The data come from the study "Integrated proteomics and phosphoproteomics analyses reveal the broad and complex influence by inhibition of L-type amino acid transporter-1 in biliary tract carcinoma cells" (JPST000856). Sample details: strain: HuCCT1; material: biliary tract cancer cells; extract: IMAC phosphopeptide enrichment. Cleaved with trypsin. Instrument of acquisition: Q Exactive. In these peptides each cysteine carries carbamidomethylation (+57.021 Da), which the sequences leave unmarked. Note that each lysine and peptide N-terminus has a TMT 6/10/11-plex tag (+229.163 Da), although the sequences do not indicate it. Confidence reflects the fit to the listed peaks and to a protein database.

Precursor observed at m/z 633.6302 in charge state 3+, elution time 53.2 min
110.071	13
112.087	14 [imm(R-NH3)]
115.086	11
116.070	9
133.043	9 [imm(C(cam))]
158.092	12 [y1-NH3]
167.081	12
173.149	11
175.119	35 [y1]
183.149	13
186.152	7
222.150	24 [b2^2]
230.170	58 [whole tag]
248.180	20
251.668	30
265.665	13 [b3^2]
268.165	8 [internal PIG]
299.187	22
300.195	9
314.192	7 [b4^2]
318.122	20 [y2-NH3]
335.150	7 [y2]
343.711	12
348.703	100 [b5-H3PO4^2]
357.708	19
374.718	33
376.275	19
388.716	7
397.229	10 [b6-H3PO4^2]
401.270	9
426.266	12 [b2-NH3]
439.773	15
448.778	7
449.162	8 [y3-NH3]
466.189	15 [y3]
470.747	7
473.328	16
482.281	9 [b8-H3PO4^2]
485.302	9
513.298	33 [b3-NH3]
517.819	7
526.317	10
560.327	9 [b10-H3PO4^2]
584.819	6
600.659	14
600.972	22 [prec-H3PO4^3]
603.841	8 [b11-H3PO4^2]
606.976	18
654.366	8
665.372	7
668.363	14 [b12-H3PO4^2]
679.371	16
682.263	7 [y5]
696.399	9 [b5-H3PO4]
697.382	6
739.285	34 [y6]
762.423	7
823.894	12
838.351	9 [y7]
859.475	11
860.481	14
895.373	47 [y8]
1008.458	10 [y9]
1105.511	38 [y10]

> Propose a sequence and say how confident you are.
GRSPS[+79.9663]PIGVGSEMCR (0.99)